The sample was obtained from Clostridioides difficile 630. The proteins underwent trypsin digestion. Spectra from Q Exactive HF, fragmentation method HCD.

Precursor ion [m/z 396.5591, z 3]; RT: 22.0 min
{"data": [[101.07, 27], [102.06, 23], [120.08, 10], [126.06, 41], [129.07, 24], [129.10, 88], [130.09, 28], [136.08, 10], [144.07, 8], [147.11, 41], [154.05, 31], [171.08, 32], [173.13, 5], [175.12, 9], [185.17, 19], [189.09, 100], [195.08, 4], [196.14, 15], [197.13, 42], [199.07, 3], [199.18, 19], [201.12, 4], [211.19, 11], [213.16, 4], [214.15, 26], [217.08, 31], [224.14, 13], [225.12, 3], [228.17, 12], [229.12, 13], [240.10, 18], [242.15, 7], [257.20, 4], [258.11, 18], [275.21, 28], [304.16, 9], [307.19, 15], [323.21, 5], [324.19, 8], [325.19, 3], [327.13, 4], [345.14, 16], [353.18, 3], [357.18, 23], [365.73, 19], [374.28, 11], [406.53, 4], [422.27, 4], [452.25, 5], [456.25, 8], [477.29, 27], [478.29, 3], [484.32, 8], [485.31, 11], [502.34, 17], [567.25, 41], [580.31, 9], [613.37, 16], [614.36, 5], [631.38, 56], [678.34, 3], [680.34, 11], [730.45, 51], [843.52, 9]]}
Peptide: SEQIVEQVKK (99%)
PTMs: none | Calculated mass: 1186.6558 Da | Mass error: -0.2 ppm | Bond coverage: 8 of 9 | Taxon: Clostridioides difficile | Neutral mass: 1186.655 Da
Peaks accounted for: imm(Q) (101.07), imm(E) (102.06), y1-H2O (129.10), y1-NH3 (130.09), y1 (147.11), IV-CO internal (185.17), a2 (189.09), b2-H2O (199.07), VE-CO internal (201.12), IV internal (213.16), QI-CO internal (214.15), b2 (217.08), VK internal (228.17), VE internal (229.12), EQ-H2O internal (240.10), QI internal (242.15), y2-H2O (257.20), EQ internal (258.11), y2 (275.21), y5-H2O++ (307.19), b3-H2O (327.13), b3 (345.14), VEQ internal (357.18), y6++ (365.73), y3 (374.28), y7++ (422.27), VEQV internal (456.25), y8-H2O++ (477.29), y4-H2O (484.32), y4-NH3 (485.31), y4 (502.34), y5-H2O (613.37), y5 (631.38), y6 (730.45), y7 (843.52)